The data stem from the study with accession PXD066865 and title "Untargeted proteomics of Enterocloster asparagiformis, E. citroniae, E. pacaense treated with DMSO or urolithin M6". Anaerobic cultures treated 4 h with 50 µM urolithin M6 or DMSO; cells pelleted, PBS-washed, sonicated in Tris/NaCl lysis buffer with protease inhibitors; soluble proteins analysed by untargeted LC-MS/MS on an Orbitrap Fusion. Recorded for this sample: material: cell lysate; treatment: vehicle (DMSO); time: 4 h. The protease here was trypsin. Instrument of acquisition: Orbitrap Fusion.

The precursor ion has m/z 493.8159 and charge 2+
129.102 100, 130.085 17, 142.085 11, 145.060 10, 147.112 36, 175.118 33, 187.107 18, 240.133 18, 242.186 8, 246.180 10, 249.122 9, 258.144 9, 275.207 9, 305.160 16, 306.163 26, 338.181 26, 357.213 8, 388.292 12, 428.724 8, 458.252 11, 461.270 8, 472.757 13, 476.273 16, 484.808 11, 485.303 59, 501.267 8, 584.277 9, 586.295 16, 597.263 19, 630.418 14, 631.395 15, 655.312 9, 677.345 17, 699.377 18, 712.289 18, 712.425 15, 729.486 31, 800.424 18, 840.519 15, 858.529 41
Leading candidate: KEVIELKK
Est. probability: 99%
Modified residues: none | Chemical formula: C45H83N11O13 | Calculated mass: 985.6172 Da | Error: +0.1 ppm | Share of listed intensity explained: 52% | Bonds covered: 6 of 7 | Neutral mass: 985.617 Da | Order not fixed by the main ion series: I4-E5
Peak assignments:
129.102 100 = y1-H2O, 130.085 17 = y1-NH3, 142.085 11 = ?, 145.060 10 = ?, 147.112 36 = y1, 175.118 33 = ?, 187.107 18 = ?, 240.133 18 = b2-H2O, 242.186 8 = ?, 246.180 10 = ?, 249.122 9 = ?, 258.144 9 = b2, 275.207 9 = y2, 305.160 16 = ?, 306.163 26 = ?, 338.181 26 = ?, 357.213 8 = b3, 388.292 12 = y3, 428.724 8 = ?, 458.252 11 = ?, 461.270 8 = ?, 472.757 13 = ?, 476.273 16 = ?, 484.808 11 = precursor-H2O++, 485.303 59 = precursor-NH3++, 501.267 8 = ?, 584.277 9 = ?, 586.295 16 = ?, 597.263 19 = ?, 630.418 14 = y5, 631.395 15 = ?, 655.312 9 = ?, 677.345 17 = ?, 699.377 18 = ?, 712.289 18 = ?, 712.425 15 = b6, 729.486 31 = y6, 800.424 18 = ?, 840.519 15 = b7, 858.529 41 = y7